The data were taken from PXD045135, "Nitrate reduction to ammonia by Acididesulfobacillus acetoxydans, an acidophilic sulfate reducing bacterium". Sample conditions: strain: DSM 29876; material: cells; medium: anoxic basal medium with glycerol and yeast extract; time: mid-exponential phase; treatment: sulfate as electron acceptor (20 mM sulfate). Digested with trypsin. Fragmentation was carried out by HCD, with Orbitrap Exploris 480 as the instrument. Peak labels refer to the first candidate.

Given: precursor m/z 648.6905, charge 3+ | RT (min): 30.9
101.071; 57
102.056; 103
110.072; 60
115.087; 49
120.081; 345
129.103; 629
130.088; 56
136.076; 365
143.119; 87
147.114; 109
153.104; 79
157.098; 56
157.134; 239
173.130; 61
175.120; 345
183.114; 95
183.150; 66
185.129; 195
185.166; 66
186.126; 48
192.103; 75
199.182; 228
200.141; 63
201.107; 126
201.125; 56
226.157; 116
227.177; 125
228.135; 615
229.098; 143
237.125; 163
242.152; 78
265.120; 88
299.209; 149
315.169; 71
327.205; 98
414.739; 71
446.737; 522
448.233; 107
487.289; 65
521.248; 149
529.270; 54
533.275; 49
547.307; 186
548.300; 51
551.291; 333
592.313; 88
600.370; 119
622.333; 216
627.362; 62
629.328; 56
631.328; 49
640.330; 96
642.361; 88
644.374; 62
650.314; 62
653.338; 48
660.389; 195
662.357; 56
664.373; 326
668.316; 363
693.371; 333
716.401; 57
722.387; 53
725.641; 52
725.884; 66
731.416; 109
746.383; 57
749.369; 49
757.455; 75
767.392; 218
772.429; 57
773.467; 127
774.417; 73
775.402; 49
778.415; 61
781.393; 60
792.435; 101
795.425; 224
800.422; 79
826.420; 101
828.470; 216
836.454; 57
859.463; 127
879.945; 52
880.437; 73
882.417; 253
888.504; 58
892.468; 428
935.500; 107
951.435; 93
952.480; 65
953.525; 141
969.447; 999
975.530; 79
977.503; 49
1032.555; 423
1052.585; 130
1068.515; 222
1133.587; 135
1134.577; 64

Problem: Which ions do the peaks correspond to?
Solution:
| m/z | ion |
|---|---|
| 129.103 | y1-H2O |
| 446.737 | y8(2+) |
| 892.468 | y8 |
| 136.076 | immonium Y |
| 120.081 | immonium F |
| 551.291 | y5 |
| 664.373 | y6 |
| 199.182 | a2 |
| 795.425 | y7 |
| 828.470 | y8-CH4SO |
| 953.525 | b8 |
| 1052.585 | b9 |
| 227.177 | b2 |
| 147.114 | y1 |
| 731.416 | y7-CH4SO |
| 935.500 | b8-H2O |
| 414.739 | y8-CH4SO(2+) |
| 487.289 | y5-CH4SO |
| 130.088 | y1-NH3 |
| 533.275 | y5-H2O |

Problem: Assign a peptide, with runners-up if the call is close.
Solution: IISFKNYSVPMIGSM[+15.9949]IK
Match confidence: firm, 99%
Alternative assignments: nothing close